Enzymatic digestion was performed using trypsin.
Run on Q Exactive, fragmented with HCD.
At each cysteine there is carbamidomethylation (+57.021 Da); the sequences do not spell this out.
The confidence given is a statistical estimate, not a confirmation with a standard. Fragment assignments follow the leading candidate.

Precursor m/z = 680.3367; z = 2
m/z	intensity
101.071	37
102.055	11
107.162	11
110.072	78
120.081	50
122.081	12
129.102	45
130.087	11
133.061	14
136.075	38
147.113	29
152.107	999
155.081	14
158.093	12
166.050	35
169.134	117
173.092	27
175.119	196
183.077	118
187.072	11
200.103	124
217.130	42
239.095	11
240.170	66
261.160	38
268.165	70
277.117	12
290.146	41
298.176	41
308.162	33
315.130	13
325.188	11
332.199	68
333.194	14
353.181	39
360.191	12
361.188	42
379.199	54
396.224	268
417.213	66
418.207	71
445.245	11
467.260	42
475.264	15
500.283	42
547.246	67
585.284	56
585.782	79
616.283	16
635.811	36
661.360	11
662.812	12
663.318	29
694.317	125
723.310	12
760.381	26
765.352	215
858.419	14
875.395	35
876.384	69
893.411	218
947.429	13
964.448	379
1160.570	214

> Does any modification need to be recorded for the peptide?
Yep: crotonylation on K3.

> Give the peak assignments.
  101.071 imm. Q
  102.055 imm. E
  120.081 imm. F
  158.093 y1-17
  175.119 y1
  183.077 b2-17
  200.103 b2
  240.170 internal K(cr)A-28
  268.165 internal K(cr)A
  277.117 internal FE
  290.146 y2
  325.188 internal QK(cr)
  379.199 b3-17
  396.224 b3
  418.207 y3
  467.260 b4
  547.246 y4
  635.811 y10-18^2+
  694.317 y5
  765.352 y6
  875.395 y7-18
  876.384 y7-17
  893.411 y7
  947.429 y8-17
  964.448 y8
  1160.570 y9

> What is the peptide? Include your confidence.
AQK(cr)AQAFEQDR 0.90

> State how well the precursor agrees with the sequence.
From the calculated m/z, 680.3362, an error of +0.7 ppm follows.

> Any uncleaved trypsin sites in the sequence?
The peptide contains none.